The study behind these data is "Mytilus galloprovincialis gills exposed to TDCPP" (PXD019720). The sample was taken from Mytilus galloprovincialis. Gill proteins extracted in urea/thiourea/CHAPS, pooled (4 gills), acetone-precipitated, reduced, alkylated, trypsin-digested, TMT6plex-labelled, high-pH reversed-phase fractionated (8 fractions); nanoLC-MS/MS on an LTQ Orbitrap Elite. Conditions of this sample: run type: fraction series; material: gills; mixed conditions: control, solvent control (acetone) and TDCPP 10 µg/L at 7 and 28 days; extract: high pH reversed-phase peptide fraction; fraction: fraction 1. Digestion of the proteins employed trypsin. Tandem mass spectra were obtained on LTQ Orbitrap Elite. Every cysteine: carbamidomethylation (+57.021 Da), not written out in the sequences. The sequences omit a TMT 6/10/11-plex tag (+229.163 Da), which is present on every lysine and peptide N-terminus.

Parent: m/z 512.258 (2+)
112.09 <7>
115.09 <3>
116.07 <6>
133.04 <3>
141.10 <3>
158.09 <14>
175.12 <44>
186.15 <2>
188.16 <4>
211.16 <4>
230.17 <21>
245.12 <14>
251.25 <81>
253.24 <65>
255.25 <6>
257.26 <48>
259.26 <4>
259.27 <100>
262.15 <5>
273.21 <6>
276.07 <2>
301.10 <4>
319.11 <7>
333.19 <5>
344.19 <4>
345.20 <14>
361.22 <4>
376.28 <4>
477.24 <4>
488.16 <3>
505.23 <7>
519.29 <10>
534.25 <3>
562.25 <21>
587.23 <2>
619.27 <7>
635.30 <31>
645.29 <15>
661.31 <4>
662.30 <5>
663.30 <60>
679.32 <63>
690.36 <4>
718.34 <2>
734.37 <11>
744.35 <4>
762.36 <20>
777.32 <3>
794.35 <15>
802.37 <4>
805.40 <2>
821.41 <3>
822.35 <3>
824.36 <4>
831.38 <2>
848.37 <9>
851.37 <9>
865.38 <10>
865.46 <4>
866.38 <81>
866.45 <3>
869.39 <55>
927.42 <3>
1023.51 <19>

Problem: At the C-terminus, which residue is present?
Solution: The residue is arginine (R).

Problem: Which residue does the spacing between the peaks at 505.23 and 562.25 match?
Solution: Gap: 57.02 | Match: glycine (G) | Residue mass: 57.02

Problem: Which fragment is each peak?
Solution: [(112.09, "Imm-R-NH3"), (133.04, "Imm-C(cam)"), (158.09, "y1-NH3"), (175.12, "y1"), (230.17, "intact tag"), (245.12, "y2-NH3"), (262.15, "y2"), (301.10, "internal CGT-H2O"), (319.11, "internal CGT"), (344.19, "y3-NH3"), (345.20, "b1"), (361.22, "y3"), (477.24, "a2"), (505.23, "b2"), (519.29, "y5"), (534.25, "a3"), (562.25, "b3"), (635.30, "a4"), (645.29, "b4-H2O"), (661.31, "y6-H2O"), (662.30, "y6-NH3"), (663.30, "b4"), (679.32, "y6"), (734.37, "a5"), (744.35, "b5-H2O"), (762.36, "b5"), (831.38, "b6-H2O"), (1023.51, "parent")]

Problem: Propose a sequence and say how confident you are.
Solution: DCGTVSR
Match confidence: 99%
Runners-up: none in contention

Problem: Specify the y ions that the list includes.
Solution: y1, y2, y3, y5 and y6.

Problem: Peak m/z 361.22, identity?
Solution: m/z 361.22 is due to y3, that is, the last 3 residues (VSR), charge 1+.